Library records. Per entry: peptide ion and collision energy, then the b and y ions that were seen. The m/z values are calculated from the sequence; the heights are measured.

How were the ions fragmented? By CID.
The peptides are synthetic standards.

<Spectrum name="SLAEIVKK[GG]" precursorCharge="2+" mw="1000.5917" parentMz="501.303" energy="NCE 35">
<mz>488.3191 801.4828 401.2031 601.4032 730.4457 389.2507 201.1234 272.1605 613.3555 261.1557 514.2871 741.4505 457.7871 371.2289 301.2052 365.7265</mz>
<ab>999 859 609 609 519 470 460 290 280 250 230 130 90 50 20 10</ab>
<annotation>"y3" "y6" "b4" "y4" "y5" "y2" "b2" "b3" "b6" "y1" "b5" "b7" "y7^2" "b7^2" "y4^2" "y5^2"</annotation>
</Spectrum>

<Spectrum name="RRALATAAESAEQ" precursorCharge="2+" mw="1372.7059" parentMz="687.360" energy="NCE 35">
<mz>614.3256 669.4155 634.2679 470.7698 705.3050 609.3097 549.8044 514.2858 497.3307 1217.6121 370.7299 811.4897 1098.6014 335.2114 406.2485 563.2308 740.4526 313.2095 384.2466 877.3898 1227.6440 276.1190 347.1561 568.3678</mz>
<ab>999 909 290 220 200 180 160 140 80 50 40 40 40 30 30 30 30 20 20 20 20 10 10 10</ab>
<annotation>"b12^2" "b6" "y6" "b9^2" "y7" "y12^2" "b11^2" "b10^2" "b4" "y12" "b7^2" "b8" "b11" "b6^2" "b8^2" "y5" "b7" "b2" "b3" "y9" "b12" "y2" "y3" "b5"</annotation>
</Spectrum>

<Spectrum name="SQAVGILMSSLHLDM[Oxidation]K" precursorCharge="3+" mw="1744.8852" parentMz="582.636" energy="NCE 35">
<mz>765.9045 680.8518 730.3860 216.0979 287.1350 386.2034 539.2570 595.7990 294.1482 522.2592 652.3411 473.7368</mz>
<ab>999 310 240 100 70 30 30 30 20 20 20 10</ab>
<annotation>"y14^2" "y12^2" "y13^2" "b2" "b3" "b4" "y9^2" "y10^2" "y2" "y4" "y11^2" "y8^2"</annotation>
</Spectrum>

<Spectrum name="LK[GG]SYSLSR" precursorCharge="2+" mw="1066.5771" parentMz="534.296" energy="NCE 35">
<mz>712.3624 477.7538 356.2292 625.3304 462.2671 443.2613 262.1510 375.2350 356.6848 606.3246 806.4407 175.1190 447.2400 693.3566 893.4727 954.5003</mz>
<ab>999 340 200 170 100 80 40 40 30 30 30 20 20 20 20 10</ab>
<annotation>"y6" "y7^2" "b2" "y5" "y4" "b3" "y2" "y3" "y6^2" "b4" "b6" "y1" "b7^2" "b5" "b7" "y7"</annotation>
</Spectrum>

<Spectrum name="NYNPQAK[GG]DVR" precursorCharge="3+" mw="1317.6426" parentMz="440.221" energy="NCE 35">
<mz>521.2755 464.2540 274.1874 278.1135 602.8071 523.2385 351.6983 389.2143 316.1797 415.7276 392.1565 175.1190 465.7250 617.2678 631.3522 702.3893 688.3049 489.2092 572.7727</mz>
<ab>999 579 400 340 210 150 130 100 90 90 70 30 30 30 30 30 20 10 10</ab>
<annotation>"y8^2" "y7^2" "y2" "b2" "y9^2" "b8^2" "y5^2" "y3" "y4^2" "y6^2" "b3" "y1" "b7^2" "b5" "y4" "y5" "b6" "b4" "b9^2"</annotation>
</Spectrum>

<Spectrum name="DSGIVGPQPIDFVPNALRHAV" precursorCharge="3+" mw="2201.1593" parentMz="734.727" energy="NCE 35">
<mz>915.5047 865.9705 837.4597 472.2402 373.1718 676.3777 1043.0475 529.2617 1044.0735 241.6453 619.8356 724.9041 877.5002 972.0467 260.0877 666.4045 780.4475 1000.5574 439.2538 562.3222 595.3674 626.3144 938.9995 1123.6371</mz>
<ab>999 529 350 80 70 70 50 40 40 30 30 30 30 30 20 20 20 20 10 10 10 10 10 10</ab>
<annotation>"y17^2" "y16^2" "y15^2" "b5" "b4" "y12^2" "b20^2" "b6" "y20^2" "y4^2" "y11^2" "y13^2" "y8" "y18^2" "b3" "y6" "y7" "y19^2" "y8^2" "y10^2" "y5" "b7" "b18^2" "y10"</annotation>
</Spectrum>

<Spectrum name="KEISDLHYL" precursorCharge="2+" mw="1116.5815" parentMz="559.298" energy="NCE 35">
<mz>412.2191 493.7507 823.4308 545.3082 573.2878 989.4938 295.1652 860.4512 686.3719 432.2242 747.3672 371.2289 258.1448 660.3351 458.2609 495.2505 986.4942 430.7292</mz>
<ab>999 979 779 559 559 410 390 350 170 160 160 90 40 40 30 20 20 10</ab>
<annotation>"b7^2" "b8^2" "b7" "y4" "b5" "y8" "y2" "y7" "b6" "y3" "y6" "b3" "b2" "y5" "b4" "y8^2" "b8" "y7^2"</annotation>
</Spectrum>

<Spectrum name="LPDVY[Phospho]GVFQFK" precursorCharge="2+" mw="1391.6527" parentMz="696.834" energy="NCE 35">
<mz>640.2916 968.4277 1182.5231 725.2906 569.3082 591.7652 1067.4962 668.2691 824.3590 1099.4860 294.1812 326.1711 422.2398 425.2395 971.4274 534.2517 1246.5544 1279.5759</mz>
<ab>999 280 150 140 120 110 100 80 50 50 40 40 30 30 30 20 20 20</ab>
<annotation>"y10^2" "y7" "y9" "b6" "y4" "y9^2" "y8" "b5" "b7" "b9" "y2" "b3" "y3" "b4" "b8" "y8^2" "b10" "y10"</annotation>
</Spectrum>

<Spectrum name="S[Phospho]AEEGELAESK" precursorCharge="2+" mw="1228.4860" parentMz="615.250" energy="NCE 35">
<mz>733.3727 862.4153 547.3086 434.2245 363.1874 368.0854 234.1448 497.1279 996.3558 676.3512 867.3132 991.4578 683.1920 239.0428 796.2761 496.2326 1083.3878 554.1494 338.6792 531.7511 367.1900 274.1579</mz>
<ab>999 999 879 619 609 519 330 330 310 210 200 190 160 150 140 130 120 90 70 60 50 30</ab>
<annotation>"y7" "y8" "y5" "y4" "y3" "b3" "y2" "b4" "b9" "y6" "b8" "y9" "b6" "b2" "b7" "y9^2" "b10" "b5" "y6^2" "y10^2" "y7^2" "y5^2"</annotation>
</Spectrum>

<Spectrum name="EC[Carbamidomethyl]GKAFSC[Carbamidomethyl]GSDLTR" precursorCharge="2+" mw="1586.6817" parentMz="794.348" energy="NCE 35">
<mz>1113.4994 1042.4623 895.3938 389.2507 649.8115 729.8268 648.3311 808.3618 693.3025 1199.4456 546.2341 1298.6157 504.2776 591.3097 621.3008 390.6709 475.1969 780.3345 276.1666 290.0805 1241.5942 1413.5773 347.1020 940.3652 1084.4187 1312.5297 404.6845</mz>
<ab>999 929 839 300 300 300 250 250 140 140 90 90 60 60 60 40 40 40 30 30 30 30 20 20 20 20 10</ab>
<annotation>"y10" "y9" "y8" "y3" "y12^2" "y13^2" "y6" "y7" "b6" "b11" "b5" "y12" "y4" "y5" "y11^2" "b7^2" "b4" "b7" "y2" "b2" "y11" "b13" "b3" "b8" "b10" "b12" "y7^2"</annotation>
</Spectrum>

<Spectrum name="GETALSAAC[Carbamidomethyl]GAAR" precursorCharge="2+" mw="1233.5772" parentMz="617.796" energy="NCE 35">
<mz>763.3516 605.2824 676.3195 534.2453 472.2402 374.2146 876.4356 989.4357 701.3464 559.2722 861.3771 589.2852 246.1561 1060.4728 630.3093 524.7639 947.4727 359.1561 317.1932 288.1190 918.3986 438.7214 474.2400 187.0713 1048.5204</mz>
<ab>999 649 500 490 450 320 300 250 240 230 200 190 170 160 150 110 80 70 60 50 50 30 20 10 10</ab>
<annotation>"y8" "y6" "y7" "y5" "b5" "y4" "y9" "b11" "b8" "b6" "b9" "y12^2" "y2" "b12" "b7" "y11^2" "y10" "b4" "y3" "b3" "b10" "y9^2" "y10^2" "b2" "y11"</annotation>
</Spectrum>